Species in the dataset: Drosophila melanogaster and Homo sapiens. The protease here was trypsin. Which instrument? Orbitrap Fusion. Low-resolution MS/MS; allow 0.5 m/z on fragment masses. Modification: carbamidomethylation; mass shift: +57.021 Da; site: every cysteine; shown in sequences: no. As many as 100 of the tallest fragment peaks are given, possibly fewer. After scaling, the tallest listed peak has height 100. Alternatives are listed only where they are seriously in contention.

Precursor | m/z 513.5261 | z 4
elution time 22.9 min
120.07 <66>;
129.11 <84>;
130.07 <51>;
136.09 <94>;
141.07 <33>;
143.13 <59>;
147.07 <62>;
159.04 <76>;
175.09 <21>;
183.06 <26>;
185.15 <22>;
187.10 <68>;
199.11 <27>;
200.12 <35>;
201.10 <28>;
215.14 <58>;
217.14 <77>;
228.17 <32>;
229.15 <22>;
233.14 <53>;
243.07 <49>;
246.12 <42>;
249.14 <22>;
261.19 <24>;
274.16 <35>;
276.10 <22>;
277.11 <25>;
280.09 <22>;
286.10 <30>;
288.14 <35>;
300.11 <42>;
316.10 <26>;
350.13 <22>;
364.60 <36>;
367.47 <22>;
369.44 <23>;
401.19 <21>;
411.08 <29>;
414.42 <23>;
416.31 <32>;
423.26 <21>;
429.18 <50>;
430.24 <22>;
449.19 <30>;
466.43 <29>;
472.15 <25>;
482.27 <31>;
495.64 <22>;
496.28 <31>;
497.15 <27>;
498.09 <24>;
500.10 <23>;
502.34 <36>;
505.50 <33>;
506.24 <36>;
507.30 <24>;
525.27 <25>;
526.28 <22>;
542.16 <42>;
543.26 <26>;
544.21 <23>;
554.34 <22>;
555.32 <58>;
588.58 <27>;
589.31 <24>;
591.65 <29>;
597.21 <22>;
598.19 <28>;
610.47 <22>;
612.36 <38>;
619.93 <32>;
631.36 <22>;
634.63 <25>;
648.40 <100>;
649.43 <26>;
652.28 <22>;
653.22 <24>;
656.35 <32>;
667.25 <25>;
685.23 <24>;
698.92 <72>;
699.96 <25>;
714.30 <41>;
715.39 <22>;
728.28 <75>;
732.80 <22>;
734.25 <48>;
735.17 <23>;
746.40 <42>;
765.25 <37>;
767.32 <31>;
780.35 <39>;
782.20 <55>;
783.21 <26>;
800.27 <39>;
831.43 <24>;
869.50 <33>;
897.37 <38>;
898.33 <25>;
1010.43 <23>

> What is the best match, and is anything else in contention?
IEEGLLTGEVLYHDHVVK (very high)

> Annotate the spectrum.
[(147.07, "y1 +K"), (246.12, "y2 +V"), (482.27, "y4 +HV"), (597.21, "y5 +D"), (734.25, "y6 +H"), (897.37, "y7 +Y"), (449.19, "y7++"), (1010.43, "y8 +L"), (555.32, "y9++ +V"), (619.93, "y10++ +E"), (648.40, "y11++ +G"), (698.92, "y12++ +T"), (243.07, "b2 +IE"), (429.18, "b4 +EG"), (542.16, "b5 +L"), (472.15, "b9++"), (728.28, "b13++"), (401.19, "a4"), (136.09, "Imm-Y"), (735.17, "y6 M+1"), (898.33, "y7 M+1")]

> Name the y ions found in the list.
y1, y2, y4, y5, y6, y7, y8, y9, y10, y11 and y12.

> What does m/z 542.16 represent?
m/z 542.16 is identified as b5, representing the first 5 residues (IEEGL), charge 1+.